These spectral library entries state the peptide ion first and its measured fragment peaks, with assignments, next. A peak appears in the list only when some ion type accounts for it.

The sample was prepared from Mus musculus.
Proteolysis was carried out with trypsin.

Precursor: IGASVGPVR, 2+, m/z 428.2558
171.11	38	b2
175.12	46	y1
216.10	30	internal-GAS
242.15	13	b3
257.16	14	y2-NH3
258.14	23	internal-ASV
371.24	30	y3
527.33	21	y5
614.36	49	y6
685.40	25	y7
742.42	100	y8
P(correct): 0.98

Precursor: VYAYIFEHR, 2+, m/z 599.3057
102.06	8	imm(E)
110.07	26	imm(H)
120.08	17	imm(F)
136.08	100	imm(Y)
175.12	35	y1
207.11	14	internal-YA-CO
235.11	12	internal-YA
235.14	63	a2
263.14	42	b2
312.18	25	y2
334.18	23	b3
398.17	6	internal-YAY
441.22	7	y3
588.29	41	y4
701.37	38	y5
864.44	43	y6
935.47	77	y7
1098.54	14	y8
P(correct): 0.99

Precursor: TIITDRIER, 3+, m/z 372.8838
112.09	4	imm(R-NH3)
175.12	27	y1
187.14	86	a2
199.18	61	internal-II-CO
215.14	10	b2
227.18	18	internal-II
287.18	17	y4(2+)
395.21	18	y6(2+)
417.25	4	y3
442.75	5	y7-H2O(2+)
443.25	4	y7-NH3(2+)
451.76	100	y7(2+)
508.30	12	y8(2+)
671.35	6	y5-NH3
772.39	12	y6-NH3
P(correct): 0.99